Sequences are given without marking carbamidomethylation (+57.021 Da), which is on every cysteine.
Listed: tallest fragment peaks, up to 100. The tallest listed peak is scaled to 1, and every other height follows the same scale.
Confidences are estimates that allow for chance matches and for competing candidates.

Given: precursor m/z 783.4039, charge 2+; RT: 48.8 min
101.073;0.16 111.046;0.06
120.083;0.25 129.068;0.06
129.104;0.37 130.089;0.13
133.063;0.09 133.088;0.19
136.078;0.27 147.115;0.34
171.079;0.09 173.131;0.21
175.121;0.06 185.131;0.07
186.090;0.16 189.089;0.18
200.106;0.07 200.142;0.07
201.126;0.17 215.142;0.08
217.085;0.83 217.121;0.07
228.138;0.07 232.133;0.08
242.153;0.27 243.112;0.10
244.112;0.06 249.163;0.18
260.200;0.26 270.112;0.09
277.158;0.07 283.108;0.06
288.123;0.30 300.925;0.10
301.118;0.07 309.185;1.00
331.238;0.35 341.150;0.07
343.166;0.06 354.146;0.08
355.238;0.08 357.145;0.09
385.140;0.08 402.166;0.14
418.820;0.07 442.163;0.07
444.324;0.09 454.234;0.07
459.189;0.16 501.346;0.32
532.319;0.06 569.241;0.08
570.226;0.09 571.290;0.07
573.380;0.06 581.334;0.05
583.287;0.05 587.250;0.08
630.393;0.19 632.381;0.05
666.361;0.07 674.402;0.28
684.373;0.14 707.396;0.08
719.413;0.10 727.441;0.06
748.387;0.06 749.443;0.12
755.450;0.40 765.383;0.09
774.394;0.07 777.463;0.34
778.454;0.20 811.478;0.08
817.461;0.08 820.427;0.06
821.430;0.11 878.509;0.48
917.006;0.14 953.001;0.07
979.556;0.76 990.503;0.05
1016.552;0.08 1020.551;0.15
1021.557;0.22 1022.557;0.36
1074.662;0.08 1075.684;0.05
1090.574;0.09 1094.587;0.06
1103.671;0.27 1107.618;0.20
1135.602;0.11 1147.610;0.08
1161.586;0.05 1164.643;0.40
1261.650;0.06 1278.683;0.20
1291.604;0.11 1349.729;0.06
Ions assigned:
147.115,y1
260.200,y2
331.238,y3
444.324,y4
501.346,y5
630.393,y6
777.463,y7
878.509,y8
979.556,y9
1107.618,y10
1164.643,y11
1278.683,y12
1349.729,y13
217.085,b2
288.123,b3
402.166,b4
459.189,b5
587.250,b6
129.104,y1-H2O
130.089,y1-NH3
1147.610,y11-NH3
1261.650,y12-NH3
666.361,y13-H2O++
270.112,b3-H2O
385.140,b4-NH3
442.163,b5-NH3
569.241,b6-H2O
570.226,b6-NH3
189.089,a2
774.394,precursor-H2O++
185.131,int LA
186.090,int AN
242.153,int GLA
243.112,int ANG
301.118,int DAN
355.238,int GLAL
101.073,Q immonium
120.083,F immonium
Top candidate: TDANGQTTFEGLALK [near certain, 99%]
Chemical formula: C67H108N18O25 | Theoretical neutral mass: 1564.7733 Da | Mass error: +12.7 ppm | Explained intensity: 51% | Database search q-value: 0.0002 | Protein match: Peptidase (CNY62_04240, A0A1D2LLK9) | Species: Brochothrix thermosphacta

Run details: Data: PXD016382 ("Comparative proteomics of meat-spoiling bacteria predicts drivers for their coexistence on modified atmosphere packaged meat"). Experimental condition: material: bacterial cells; medium: meat simulation medium; time: exponential growth phase. The proteins underwent trypsin digestion. Acquired on Q Exactive HF-X with HCD.